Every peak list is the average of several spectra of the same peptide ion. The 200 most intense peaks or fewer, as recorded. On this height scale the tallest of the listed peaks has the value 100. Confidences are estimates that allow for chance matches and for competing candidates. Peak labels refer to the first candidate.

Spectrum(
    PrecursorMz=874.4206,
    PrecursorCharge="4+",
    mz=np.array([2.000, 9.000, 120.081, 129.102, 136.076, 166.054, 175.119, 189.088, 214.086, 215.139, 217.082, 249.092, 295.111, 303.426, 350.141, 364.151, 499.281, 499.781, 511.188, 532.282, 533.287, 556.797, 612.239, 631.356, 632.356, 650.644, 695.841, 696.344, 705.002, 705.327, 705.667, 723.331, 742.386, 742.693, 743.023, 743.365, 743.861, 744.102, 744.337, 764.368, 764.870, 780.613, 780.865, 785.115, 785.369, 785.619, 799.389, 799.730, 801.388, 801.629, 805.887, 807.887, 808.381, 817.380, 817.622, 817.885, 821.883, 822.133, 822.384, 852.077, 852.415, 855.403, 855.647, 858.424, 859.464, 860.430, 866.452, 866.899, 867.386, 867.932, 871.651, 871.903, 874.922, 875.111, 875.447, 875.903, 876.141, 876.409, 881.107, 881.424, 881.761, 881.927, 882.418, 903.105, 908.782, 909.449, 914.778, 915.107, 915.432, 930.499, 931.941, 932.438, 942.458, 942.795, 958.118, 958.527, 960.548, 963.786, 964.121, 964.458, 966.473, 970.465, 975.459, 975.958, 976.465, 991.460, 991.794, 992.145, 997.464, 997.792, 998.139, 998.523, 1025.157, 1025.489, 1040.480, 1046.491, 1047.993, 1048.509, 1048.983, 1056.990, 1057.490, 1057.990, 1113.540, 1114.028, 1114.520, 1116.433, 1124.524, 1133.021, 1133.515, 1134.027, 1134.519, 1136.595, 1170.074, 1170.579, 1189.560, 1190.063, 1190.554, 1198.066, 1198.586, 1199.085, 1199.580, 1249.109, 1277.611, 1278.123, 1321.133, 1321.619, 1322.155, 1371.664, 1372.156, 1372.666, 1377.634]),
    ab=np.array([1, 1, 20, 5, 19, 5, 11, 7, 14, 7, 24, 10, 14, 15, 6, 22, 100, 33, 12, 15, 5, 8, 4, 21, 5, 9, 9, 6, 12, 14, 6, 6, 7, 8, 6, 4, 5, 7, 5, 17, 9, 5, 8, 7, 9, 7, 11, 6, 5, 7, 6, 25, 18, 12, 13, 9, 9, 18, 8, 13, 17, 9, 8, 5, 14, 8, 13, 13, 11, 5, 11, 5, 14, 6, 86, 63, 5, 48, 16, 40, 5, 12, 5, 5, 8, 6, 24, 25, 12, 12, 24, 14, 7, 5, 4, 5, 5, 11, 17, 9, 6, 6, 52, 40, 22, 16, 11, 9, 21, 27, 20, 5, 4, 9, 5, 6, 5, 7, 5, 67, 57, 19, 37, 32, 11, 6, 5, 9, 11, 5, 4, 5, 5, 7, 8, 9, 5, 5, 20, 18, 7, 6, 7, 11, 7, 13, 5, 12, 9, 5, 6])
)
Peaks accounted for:
175.12	y1 +R
532.28	y5
631.36	y6 +V
859.46	y8 +DI
930.50	y9 +A
1198.07	y22++
1189.56	y22-NH3++
1025.49	b11-H2O
858.42	precursor-CH4SO++++
136.08	imm Y
533.29	y5 isotope
632.36	y6 isotope
1190.06	y22-NH3++ isotope
1190.55	y22-NH3++ 2nd isotope
Sequences that fit:
1. AGTVRDDAGSLGGYM[Oxidation]N[Deamidated]LTHTSSGLWADIVAQGTR [60%]

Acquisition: The sample comes from Escherichia coli. Fragmentation: HCD.